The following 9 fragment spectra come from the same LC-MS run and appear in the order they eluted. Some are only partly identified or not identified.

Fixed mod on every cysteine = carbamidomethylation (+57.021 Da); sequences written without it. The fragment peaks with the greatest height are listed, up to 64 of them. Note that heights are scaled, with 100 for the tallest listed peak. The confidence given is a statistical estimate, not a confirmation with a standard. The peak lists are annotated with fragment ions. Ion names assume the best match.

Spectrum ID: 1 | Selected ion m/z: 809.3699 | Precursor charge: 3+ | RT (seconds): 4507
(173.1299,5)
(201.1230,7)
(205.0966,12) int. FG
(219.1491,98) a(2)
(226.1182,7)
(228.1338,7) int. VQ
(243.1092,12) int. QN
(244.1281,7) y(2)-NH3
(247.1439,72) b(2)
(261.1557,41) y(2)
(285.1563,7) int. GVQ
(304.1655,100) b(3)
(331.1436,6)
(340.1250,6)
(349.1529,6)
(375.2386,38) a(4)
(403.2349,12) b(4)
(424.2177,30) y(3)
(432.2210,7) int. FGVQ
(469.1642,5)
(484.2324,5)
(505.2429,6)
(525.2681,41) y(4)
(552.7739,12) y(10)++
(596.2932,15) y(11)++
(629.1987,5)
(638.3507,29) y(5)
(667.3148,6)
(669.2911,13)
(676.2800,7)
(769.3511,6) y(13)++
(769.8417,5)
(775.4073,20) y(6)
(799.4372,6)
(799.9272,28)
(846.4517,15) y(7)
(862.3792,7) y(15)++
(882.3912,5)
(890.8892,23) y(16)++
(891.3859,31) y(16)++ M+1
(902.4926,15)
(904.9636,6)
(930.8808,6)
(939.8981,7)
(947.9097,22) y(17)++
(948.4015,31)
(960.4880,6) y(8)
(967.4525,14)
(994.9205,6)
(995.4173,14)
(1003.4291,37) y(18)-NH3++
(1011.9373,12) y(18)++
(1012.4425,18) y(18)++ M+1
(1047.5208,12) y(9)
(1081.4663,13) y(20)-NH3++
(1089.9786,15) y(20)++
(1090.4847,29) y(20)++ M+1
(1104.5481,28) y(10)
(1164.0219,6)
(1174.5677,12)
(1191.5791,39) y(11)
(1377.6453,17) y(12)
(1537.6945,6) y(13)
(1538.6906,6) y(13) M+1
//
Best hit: VFGVQNGGECWSGSNAHLTYNK selected as M+1 (prob. 0.55); VFGVQN(deam)GGECWSGSNAHLTYNK (prob. 0.40)
The extra dalton could be deamidation or an isotope peak.
Protein match: Uncharacterized protein (NEMVEDRAFT_v1g198667, A7RL30); Protein positions: 189-210

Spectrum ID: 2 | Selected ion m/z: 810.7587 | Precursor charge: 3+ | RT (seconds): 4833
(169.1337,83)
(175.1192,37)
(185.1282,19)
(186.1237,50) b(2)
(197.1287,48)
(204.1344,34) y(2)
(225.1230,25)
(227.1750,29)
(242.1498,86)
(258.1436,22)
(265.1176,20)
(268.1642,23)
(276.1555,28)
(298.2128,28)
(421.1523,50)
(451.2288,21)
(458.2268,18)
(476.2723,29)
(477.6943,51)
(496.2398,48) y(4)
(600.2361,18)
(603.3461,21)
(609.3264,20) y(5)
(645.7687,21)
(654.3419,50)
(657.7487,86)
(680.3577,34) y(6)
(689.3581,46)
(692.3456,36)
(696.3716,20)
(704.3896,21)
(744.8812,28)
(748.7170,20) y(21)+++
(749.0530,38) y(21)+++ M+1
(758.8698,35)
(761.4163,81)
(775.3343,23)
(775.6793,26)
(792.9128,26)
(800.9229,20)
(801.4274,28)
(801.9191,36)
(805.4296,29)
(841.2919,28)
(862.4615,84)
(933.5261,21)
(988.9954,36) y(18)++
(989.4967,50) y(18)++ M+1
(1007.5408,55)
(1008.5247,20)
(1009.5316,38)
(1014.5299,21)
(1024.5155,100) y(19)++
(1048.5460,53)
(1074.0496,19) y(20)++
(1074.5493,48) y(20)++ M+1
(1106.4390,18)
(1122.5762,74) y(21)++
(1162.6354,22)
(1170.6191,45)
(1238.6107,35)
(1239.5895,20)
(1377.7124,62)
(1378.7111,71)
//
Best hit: GKPVAGSMRPDQALNNLAIYEGK selected as M+1 (prob. 0.90)
Molecular formula: C105H173N31O33S; Intensity explained: 23%; Bonds covered: 8 of 22; Protein match: Dynein heavy chain, cytoplasmic (NEMVEDRAFT_v1g241316, A7RXA1); Protein positions: 1270-1292

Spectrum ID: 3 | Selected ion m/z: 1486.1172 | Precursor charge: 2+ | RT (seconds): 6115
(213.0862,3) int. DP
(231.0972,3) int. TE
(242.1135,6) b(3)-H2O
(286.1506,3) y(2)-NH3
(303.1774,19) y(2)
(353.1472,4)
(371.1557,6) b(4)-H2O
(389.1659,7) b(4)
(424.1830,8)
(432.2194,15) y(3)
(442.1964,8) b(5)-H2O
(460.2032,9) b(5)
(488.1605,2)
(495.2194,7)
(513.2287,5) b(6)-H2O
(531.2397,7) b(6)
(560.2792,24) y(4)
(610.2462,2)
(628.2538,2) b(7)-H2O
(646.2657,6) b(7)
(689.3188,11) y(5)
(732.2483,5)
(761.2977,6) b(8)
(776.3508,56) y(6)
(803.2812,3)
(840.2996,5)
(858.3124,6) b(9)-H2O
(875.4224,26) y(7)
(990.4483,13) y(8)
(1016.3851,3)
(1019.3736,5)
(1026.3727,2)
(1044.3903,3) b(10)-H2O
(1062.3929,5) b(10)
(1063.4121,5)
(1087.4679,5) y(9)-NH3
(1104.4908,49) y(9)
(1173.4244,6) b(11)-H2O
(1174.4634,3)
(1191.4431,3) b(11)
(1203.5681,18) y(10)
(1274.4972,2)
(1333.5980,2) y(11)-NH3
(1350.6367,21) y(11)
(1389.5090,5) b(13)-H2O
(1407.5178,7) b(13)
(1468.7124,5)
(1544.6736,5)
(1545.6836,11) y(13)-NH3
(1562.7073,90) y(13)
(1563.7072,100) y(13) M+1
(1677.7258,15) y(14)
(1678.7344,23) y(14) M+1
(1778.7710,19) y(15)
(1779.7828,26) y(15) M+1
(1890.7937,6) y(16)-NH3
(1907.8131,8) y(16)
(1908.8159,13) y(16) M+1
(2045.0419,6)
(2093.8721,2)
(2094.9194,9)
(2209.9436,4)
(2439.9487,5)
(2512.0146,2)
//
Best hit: ASTEAADDDWETDPDFVNDVSEQEQR selected as M+2 (prob. 0.99)
Molecular formula: C122H177N33O54; Intensity explained: 88%; Bonds covered: 19 of 25; Protein match: SH3 domain-containing protein (NEMVEDRAFT_v1g79346, A7RF47); Protein positions: 10-35

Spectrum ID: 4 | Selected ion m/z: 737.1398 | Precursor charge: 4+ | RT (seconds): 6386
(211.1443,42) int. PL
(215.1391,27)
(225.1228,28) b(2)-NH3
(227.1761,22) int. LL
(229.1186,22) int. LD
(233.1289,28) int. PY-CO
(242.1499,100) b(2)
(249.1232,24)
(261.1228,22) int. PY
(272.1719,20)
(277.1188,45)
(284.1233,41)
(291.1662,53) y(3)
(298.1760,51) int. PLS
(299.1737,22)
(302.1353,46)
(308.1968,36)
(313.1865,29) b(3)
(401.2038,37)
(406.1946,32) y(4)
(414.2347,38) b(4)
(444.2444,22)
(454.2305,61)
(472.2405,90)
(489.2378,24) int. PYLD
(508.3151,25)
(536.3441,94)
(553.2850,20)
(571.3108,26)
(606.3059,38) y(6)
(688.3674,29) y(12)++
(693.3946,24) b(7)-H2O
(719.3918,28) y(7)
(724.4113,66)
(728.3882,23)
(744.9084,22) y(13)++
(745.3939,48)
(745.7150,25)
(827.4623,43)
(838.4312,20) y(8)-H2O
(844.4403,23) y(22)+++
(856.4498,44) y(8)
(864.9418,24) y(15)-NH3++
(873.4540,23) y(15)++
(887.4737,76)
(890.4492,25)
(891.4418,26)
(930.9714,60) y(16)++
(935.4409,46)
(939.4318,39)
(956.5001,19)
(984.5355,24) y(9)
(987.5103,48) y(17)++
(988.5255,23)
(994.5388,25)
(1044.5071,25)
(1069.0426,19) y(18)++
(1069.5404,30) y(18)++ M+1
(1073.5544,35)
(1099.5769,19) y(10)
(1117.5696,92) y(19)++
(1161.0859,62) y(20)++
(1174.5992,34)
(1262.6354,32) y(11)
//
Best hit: IQATPLSPYLDQELLYDKHLSIDGSK selected as M+1 (prob. 0.99)
Molecular formula: C133H210N32O43; Intensity explained: 49%; Bonds covered: 19 of 25; Protein match: NAD-dependent epimerase/dehydratase domain-containing protein (NEMVEDRAFT_v1g182064, A7RUD0); Protein positions: 304-329

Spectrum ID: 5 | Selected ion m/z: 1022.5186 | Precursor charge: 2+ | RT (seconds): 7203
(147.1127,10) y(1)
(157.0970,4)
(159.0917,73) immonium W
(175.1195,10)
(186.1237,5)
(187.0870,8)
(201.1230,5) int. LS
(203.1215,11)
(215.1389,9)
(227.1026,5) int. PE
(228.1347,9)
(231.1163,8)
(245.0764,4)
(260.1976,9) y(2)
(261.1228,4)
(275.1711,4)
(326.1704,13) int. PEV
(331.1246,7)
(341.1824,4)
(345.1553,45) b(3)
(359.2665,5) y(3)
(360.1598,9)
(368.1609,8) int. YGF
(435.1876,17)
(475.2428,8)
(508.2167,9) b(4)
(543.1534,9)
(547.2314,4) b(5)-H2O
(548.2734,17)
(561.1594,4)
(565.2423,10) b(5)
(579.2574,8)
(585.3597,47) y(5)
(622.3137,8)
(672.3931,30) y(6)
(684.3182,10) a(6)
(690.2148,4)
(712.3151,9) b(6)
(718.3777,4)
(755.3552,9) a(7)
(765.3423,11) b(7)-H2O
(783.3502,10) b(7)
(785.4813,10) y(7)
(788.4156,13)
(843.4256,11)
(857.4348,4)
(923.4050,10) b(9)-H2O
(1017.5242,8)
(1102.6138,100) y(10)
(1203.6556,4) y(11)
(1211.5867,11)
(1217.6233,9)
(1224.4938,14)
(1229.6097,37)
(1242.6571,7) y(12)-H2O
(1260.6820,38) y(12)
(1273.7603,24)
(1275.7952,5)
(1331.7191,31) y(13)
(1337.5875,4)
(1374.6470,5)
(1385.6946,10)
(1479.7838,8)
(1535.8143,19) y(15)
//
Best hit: TGWYGFAGTPGYLSPEVLK selected as M+1 (prob. 0.99)
Molecular formula: C98H139N21O27; Intensity explained: 61%; Bonds covered: 13 of 18; Protein match: calcium/calmodulin-dependent protein kinase (NEMVEDRAFT_v1g220432, A7T0H5); Protein positions: 168-186

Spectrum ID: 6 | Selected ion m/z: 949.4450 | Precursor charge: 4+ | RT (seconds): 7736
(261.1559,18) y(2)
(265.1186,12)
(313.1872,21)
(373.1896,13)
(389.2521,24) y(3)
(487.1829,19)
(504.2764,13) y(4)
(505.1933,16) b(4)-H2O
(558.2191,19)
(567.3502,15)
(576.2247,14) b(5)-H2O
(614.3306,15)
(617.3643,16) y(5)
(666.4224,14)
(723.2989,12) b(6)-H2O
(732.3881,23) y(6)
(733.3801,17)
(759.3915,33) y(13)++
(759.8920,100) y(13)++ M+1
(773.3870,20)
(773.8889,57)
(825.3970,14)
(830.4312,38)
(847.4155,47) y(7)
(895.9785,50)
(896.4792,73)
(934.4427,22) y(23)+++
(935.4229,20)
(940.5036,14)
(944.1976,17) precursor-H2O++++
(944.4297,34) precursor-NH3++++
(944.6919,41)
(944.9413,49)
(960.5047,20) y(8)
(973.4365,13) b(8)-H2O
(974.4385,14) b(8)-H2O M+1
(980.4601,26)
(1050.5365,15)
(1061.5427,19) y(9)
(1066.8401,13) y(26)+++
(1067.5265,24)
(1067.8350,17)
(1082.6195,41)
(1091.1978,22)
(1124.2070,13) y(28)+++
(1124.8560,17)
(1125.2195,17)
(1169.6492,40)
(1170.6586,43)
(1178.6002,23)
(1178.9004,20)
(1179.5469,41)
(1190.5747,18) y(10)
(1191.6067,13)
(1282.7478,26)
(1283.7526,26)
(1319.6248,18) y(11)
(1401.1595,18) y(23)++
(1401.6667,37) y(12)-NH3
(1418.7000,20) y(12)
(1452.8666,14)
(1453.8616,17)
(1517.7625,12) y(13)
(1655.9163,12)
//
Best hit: EEYTAFLHPEEYEYMKDVVVEETLDDIDKNK selected as M+3 (prob. 0.99)
Molecular formula: C169H251N37O60S; Intensity explained: 38%; Bonds covered: 15 of 30; Protein match: Reticulocalbin-3 (NEMVEDRAFT_v1g174458, A7SUH8); Protein positions: 190-220

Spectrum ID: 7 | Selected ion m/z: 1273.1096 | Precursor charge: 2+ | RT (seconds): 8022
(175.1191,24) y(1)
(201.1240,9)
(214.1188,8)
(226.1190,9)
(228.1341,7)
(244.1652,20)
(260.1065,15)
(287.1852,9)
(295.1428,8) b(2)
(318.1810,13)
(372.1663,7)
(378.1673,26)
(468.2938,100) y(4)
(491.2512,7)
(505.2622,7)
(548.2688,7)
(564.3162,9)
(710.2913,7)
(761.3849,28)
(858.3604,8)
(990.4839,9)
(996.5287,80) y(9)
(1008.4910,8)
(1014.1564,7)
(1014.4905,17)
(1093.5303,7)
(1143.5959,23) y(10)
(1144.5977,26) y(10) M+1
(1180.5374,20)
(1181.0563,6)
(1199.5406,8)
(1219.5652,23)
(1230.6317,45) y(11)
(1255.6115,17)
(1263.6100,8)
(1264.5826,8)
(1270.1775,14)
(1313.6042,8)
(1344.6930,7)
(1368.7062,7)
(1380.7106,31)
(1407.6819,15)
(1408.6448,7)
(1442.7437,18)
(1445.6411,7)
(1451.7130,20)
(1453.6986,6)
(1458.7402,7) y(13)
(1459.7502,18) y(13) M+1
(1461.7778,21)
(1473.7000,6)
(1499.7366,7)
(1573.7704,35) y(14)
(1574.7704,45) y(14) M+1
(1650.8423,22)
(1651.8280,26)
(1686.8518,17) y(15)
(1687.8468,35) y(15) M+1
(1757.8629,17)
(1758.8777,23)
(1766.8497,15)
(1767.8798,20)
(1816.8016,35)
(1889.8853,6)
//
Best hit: FFSASDMAIDDISFPSCALPPVR selected as M+2 (prob. 0.90)
Molecular formula: C114H171N27O35S2; Intensity explained: 41%; Bonds covered: 9 of 22; Protein match: MAM and LDL-receptor class A domain-containing protein (NEMVEDRAFT_v1g239043, A7RL31); Protein positions: 1245-1267

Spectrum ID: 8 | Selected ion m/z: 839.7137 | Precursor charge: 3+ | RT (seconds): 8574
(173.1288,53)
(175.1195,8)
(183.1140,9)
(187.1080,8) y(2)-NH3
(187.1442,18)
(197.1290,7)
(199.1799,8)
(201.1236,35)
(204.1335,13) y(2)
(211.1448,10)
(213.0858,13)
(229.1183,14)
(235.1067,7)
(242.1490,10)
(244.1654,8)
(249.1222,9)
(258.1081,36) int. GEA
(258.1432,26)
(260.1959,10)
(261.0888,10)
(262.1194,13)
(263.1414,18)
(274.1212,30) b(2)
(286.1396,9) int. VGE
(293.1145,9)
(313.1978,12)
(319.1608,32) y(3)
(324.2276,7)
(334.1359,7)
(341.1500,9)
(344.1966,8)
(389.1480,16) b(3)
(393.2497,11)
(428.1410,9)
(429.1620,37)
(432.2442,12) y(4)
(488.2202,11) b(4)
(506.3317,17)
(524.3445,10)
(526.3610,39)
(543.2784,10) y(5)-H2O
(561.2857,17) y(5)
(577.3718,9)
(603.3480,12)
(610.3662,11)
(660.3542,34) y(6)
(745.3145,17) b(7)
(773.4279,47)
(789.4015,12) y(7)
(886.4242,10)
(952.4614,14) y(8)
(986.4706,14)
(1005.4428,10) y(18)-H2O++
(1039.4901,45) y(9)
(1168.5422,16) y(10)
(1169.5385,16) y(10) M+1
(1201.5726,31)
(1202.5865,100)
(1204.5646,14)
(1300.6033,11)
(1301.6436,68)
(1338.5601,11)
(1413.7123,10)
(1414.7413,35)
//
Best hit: LCDVGEAIQETMESYEVELDGK selected as M+2 (prob. 0.99)
Molecular formula: C105H167N25O42S2; Intensity explained: 30%; Bonds covered: 13 of 21; Protein match: Methionine aminopeptidase 2 (NEMVEDRAFT_v1g181577, A7RT23); Protein positions: 234-255

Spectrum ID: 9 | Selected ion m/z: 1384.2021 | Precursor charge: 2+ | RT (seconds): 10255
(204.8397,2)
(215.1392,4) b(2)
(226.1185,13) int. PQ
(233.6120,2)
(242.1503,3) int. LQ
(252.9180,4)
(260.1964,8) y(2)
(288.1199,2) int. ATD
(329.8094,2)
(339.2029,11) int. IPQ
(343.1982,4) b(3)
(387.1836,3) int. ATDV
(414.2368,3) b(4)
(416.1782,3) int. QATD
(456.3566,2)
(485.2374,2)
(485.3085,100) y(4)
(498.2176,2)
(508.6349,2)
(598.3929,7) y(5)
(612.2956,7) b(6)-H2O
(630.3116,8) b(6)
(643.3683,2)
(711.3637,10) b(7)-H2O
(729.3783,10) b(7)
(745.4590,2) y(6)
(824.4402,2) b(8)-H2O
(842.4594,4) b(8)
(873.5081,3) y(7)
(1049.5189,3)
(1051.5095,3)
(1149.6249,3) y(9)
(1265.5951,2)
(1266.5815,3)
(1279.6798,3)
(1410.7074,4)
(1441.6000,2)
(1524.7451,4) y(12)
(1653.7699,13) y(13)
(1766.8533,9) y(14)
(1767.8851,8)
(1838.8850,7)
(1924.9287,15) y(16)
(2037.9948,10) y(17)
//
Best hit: TLQATDVISALEDMEFEQFIPQLK selected as M+1 (prob. 0.99)
Molecular formula: C124H196N28O41S; Intensity explained: 82%; Bonds covered: 15 of 23; Protein match: DNA polymerase epsilon subunit 3 (NEMVEDRAFT_v1g170236, A7SG28); Protein positions: 63-86

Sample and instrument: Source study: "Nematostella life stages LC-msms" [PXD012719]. The sample under study is from Nematostella vectensis. Proteolytic enzyme: trypsin. Spectra were acquired by HCD fragmentation; the instrument was Q Exactive.